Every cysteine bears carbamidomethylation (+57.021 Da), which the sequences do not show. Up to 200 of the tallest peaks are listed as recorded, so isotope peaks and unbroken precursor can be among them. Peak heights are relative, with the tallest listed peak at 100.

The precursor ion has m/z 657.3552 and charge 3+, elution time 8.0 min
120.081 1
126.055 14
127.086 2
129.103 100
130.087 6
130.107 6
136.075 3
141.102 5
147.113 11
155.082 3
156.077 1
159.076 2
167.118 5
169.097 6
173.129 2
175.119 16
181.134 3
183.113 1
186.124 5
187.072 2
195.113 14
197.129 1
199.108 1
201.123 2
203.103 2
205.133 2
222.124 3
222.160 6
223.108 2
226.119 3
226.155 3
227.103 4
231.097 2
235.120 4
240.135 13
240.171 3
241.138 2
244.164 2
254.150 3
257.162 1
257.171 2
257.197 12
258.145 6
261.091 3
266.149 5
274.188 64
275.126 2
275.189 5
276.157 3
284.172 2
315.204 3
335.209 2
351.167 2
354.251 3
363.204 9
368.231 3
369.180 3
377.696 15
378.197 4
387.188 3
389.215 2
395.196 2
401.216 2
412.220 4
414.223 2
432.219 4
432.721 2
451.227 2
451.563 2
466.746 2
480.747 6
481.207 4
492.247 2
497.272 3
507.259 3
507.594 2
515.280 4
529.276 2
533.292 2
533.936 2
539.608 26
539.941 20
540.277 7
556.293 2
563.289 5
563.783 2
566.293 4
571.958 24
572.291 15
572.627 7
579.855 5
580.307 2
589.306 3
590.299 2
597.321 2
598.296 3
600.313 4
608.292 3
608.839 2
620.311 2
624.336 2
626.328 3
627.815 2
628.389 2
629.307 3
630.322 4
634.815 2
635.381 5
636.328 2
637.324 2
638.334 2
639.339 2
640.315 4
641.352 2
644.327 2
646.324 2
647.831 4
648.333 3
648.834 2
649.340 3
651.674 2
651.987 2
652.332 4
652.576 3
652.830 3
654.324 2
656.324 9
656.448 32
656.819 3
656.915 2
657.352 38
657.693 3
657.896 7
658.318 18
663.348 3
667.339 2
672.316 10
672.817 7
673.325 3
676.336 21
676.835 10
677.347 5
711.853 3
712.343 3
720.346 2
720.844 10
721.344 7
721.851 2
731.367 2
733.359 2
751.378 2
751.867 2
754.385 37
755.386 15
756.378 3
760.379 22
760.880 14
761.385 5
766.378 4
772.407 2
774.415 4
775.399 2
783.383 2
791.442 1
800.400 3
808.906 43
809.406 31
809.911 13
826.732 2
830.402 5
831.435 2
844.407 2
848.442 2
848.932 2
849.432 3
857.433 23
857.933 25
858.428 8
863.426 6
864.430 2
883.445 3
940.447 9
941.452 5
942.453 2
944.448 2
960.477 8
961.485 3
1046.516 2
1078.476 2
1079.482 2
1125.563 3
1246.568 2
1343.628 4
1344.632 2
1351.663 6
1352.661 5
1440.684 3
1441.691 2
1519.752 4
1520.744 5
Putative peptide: KKPPPAPEGKGEPGPNDVR (prob. 0.99)
PTMs: none | Theoretical neutral mass: 1969.0381 Da | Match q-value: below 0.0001 | Protein: La-related protein 1 (LARP1, Q6PKG0) | Residues: 27-45 | Neutral mass: 1969.044 Da | Residues whose order the peaks leave open: G9-K10, G11-E12, P13-G14, P15-N16
Peak identities:
  129.10 b2^2+
  274.19 y2
  808.91 y16^2+
  657.35 prec^3+
  754.39 y7
  809.41 y16^2+ M+1
  539.61 y16^3+
  857.93 y17^2+ M+1
  571.96 y17^3+
  857.43 y17^2+
  760.38 y15^2+
  676.34 y13^2+
  539.94 y16^3+ M+1
  175.12 y1
  377.70 y7^2+
  572.29 y17^3+ M+1
  755.39 y7 M+1
  760.88 y15^2+ M+1
  195.11 y3^2+
  809.91 y16^2+ M+2
  257.20 b2
  676.84 y13^2+ M+1
  363.20 internal-PPPA
  940.45 y9
  858.43 y17^2+ M+2
  540.28 y16^3+ M+2
  572.63 y17^3+ M+2
  169.10 internal-PA
  1351.66 y13
  1520.74 y15 M+1
  141.10 internal-PA-CO
  941.45 y9 M+1
  563.29 y11^2+
  275.19 y2 M+1
  761.39 y15^2+ M+2
  266.15 internal-PPA
  1352.66 y13 M+1
  186.12 internal-GK
  227.10 internal-PE
  412.22 internal-PEGK
  600.31 y5
  1519.75 y15
  378.20 y7^2+ M+1
  481.21 internal-PGPND
  240.17 b2-NH3
  711.85 y14^2+
  226.16 b4^2+
  800.40 y16-NH3^2+
  155.08 internal-PG
  369.18 y7-NH3^2+
  354.25 b3
  1125.56 y11
  492.25 internal-PPAPE
  942.45 y9 M+2
  651.67 prec-NH3^3+
  395.20 internal-PAPE
  187.07 internal-EG
  751.87 y15-NH3^2+
  751.38 y15-H2O^2+
  159.08 internal-EG-CO
  580.31 internal-PAPEGK
  127.09 internal-PG-CO
  608.84 b12^2+
  848.93 b17^2+
  389.22 y3
  627.82 y12^2+
  199.11 internal-PE-CO
  257.16 y2-NH3

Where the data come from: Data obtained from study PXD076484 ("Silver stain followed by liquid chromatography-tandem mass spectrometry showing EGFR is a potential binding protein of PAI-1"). The origin of the sample is Homo sapiens. Conditions of this sample: strain: Panc-1; material: pancreatic ductal adenocarcinoma cells; treatment: pull-down with bait Flag-PAI-1; extract: anti-Flag immunoprecipitate. The sample was digested using trypsin. The measurements used Q Exactive Plus as the mass spectrometer and HCD for fragmentation.